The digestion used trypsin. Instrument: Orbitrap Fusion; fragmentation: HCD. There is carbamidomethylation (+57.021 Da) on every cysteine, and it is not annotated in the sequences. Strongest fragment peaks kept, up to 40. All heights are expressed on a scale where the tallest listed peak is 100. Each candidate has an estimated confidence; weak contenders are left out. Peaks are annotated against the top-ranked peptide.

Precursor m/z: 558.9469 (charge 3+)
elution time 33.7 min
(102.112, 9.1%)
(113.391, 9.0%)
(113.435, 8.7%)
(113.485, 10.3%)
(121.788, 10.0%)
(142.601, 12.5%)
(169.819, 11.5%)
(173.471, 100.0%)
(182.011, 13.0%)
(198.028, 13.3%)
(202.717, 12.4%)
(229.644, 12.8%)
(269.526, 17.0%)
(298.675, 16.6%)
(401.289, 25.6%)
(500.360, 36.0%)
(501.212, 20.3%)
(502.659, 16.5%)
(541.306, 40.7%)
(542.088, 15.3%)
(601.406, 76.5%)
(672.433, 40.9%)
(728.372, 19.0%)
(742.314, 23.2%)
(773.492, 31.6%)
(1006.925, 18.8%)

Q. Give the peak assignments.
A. 401.289 y3, 500.360 y4, 601.406 y5, 773.492 y7, 501.212 b4, 742.314 b7

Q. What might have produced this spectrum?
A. FHTDPSGCTATVILR
Chance of being right: 0.99